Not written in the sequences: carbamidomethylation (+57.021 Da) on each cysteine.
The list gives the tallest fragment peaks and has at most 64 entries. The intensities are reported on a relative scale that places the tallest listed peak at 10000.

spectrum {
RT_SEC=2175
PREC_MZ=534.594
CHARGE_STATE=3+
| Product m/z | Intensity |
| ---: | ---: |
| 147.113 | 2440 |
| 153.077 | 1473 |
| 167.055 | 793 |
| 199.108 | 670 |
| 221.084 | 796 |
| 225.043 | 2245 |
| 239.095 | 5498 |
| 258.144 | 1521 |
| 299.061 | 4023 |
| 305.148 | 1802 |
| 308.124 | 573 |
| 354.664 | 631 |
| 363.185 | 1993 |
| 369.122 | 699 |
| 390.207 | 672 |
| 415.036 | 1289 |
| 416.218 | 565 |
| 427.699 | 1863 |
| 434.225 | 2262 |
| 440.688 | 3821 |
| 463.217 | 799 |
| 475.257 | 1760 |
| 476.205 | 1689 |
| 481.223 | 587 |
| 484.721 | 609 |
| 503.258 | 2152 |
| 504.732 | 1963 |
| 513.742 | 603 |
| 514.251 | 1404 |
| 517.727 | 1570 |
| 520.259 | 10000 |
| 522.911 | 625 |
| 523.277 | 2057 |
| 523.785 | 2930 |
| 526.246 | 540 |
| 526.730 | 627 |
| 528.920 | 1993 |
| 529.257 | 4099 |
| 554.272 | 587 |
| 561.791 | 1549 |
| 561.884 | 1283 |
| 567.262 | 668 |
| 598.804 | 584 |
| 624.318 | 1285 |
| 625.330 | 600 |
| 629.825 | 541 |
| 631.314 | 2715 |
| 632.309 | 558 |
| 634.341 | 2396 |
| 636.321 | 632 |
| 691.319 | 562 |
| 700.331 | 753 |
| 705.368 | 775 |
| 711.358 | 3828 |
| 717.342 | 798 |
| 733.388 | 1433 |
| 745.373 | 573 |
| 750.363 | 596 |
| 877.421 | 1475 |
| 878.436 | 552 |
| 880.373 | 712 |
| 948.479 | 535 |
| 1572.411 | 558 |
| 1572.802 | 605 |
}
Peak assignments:
* 147.113 = y1 +K
* 363.185 = y3 +SE
* 434.225 = y4 +A
* 634.341 = y6 +TV
* 705.368 = y7 +A
* 877.421 = y9 +GD
* 948.479 = y10 +A
* 629.825 = y13^2 +RGP
* 711.358 = y14^2 +Y
* 484.721 = b9^2
* 258.144 = y2-H2O
* 416.218 = y4-H2O
* 514.251 = y11-H2O^2
* 354.664 = b6-NH3^2
* 880.373 = b8-NH3
* 440.688 = b8-NH3^2
* 476.205 = b9-NH3^2
* 526.246 = b10-H2O^2
* 526.730 = b10-NH3^2
* 153.077 = a1
* 528.920 = parent-NH3^3
Candidates: {"[+43.0058]-HYRGPAGDATVASEK": "99%"}
Modified residues: carbamylation on the N-terminus
Calculated monoisotopic mass: 1600.7594 Da
Share of listed intensity explained: 32%
From protein: Neutral amino acid transporter B(0) (SLC1A5, Q15758)
Position in protein: 523-537
Residues the ladder does not order: R3-P5, G7-D8, T10-V11, S13-E14

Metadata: Sample source (organism): Homo sapiens. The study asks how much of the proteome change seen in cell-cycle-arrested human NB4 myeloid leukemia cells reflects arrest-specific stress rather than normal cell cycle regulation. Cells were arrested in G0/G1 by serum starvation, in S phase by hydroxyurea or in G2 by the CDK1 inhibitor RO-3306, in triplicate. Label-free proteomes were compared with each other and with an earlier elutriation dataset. Conditions of this sample: strain: NB4; material: cells; medium: RPMI-1640; method: label-free nanoLC-MS/MS, Q Exactive, Top10 HCD. The peptides result from digestion with trypsin. Fragmentation mode: HCD.